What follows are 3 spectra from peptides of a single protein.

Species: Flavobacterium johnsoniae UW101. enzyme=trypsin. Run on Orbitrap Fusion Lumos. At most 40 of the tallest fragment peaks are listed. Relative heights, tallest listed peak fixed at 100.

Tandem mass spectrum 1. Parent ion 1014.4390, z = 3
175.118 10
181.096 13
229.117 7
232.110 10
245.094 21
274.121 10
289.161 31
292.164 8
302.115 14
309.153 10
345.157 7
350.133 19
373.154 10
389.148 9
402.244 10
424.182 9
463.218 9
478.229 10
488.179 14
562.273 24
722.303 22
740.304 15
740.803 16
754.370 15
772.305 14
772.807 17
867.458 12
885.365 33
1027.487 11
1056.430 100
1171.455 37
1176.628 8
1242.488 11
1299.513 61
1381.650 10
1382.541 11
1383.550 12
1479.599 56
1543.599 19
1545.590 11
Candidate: YKGEYILC(+57.02)VEGSVPM(+15.99)GADGNYC(+57.02)C(+57.02)IGGR (prob. 99%)
Ions assigned:
m/z 175.118: y1+
m/z 229.117: VE internal
m/z 245.094: PM(+15.99) internal
m/z 274.121: LC(+57.02) internal
m/z 289.161: y3+
m/z 292.164: b2+
m/z 302.115: PM(+15.99)G internal
m/z 350.133: GEY internal
m/z 373.154: PM(+15.99)GA internal
m/z 389.148: C(+57.02)VE internal
m/z 402.244: y4+
m/z 463.218: GEYI internal
m/z 478.229: b4+
m/z 488.179: PM(+15.99)GAD internal
m/z 562.273: y5+
m/z 722.303: y6+
m/z 740.304: y14-CH4SO++
m/z 740.803: y14-CH4SO++ isotope
m/z 754.370: b6+
m/z 772.305: y14++
m/z 772.807: y14++ isotope
m/z 867.458: b7+
m/z 885.365: y7+
m/z 1027.487: b8+
m/z 1056.430: y9+
m/z 1171.455: y10+
m/z 1242.488: y11+
m/z 1299.513: y12+
m/z 1381.650: b12-H2O+
m/z 1479.599: y14-CH4SO+
m/z 1543.599: y14+

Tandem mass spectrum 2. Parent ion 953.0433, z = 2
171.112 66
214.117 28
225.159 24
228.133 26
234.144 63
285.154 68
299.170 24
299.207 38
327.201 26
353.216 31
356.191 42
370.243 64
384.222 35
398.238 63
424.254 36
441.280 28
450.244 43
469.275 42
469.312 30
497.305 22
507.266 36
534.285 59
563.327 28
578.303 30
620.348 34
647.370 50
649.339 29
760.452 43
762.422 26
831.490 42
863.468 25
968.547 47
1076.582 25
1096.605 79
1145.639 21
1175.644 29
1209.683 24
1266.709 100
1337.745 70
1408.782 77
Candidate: VALGGVAAGIGAHAILSNVSK (prob. 99%)
Ions assigned:
m/z 171.112: b2+
m/z 214.117: NV internal
m/z 228.133: LGG internal
m/z 234.144: y2+
m/z 285.154: GGVA internal
m/z 299.170: ALGG internal
m/z 327.201: LGGV internal
m/z 370.243: a5+
m/z 398.238: b5+
m/z 469.312: a6+
m/z 497.305: b6+
m/z 534.285: y5+
m/z 647.370: y6+
m/z 760.452: y7+
m/z 831.490: y8+
m/z 968.547: y9+
m/z 1096.605: y11+
m/z 1145.639: b14+
m/z 1209.683: y12+
m/z 1266.709: y13+
m/z 1337.745: y14+
m/z 1408.782: y15+

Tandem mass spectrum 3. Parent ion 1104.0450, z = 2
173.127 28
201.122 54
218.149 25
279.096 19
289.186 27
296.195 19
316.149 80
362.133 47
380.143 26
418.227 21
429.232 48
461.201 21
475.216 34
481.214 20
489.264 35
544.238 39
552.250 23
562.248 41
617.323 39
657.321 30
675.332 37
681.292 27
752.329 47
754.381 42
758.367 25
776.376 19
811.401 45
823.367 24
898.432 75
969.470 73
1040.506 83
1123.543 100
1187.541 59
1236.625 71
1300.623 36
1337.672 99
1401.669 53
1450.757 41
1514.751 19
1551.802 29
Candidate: ISLDYTLTLM(+15.99)AASGHQAEAAK (prob. 99%)
Ions assigned:
m/z 173.127: a2+
m/z 201.122: b2+
m/z 218.149: y2+
m/z 279.096: DY internal
m/z 289.186: y3+
m/z 296.195: b3-H2O+
m/z 316.149: SLD internal
m/z 362.133: DYT-H2O internal
m/z 380.143: DYT internal
m/z 418.227: y4+
m/z 429.232: b4+
m/z 489.264: y5+
m/z 617.323: y6+
m/z 675.332: b6-H2O+
m/z 754.381: y7+
m/z 811.401: y8+
m/z 898.432: y9+
m/z 969.470: y10+
m/z 1040.506: y11+
m/z 1123.543: y12-CH4SO+
m/z 1187.541: y12+
m/z 1236.625: y13-CH4SO+
m/z 1300.623: y13+
m/z 1337.672: y14-CH4SO+
m/z 1401.669: y14+
m/z 1450.757: y15-CH4SO+
m/z 1514.751: y15+
m/z 1551.802: y16-CH4SO+

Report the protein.
Hydrogenase (NiFe) small subunit HydA (Fjoh_3906, A5FD04).

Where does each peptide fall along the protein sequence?
ISLDYTLTLMAASGHQAEAAK (89-109), YKGEYILCVEGSVPMGADGNYCCIGGR (116-142), VALGGVAAGIGAHAILSNVSK (334-354).

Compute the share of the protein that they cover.
Covered residues: 69/375 (18%).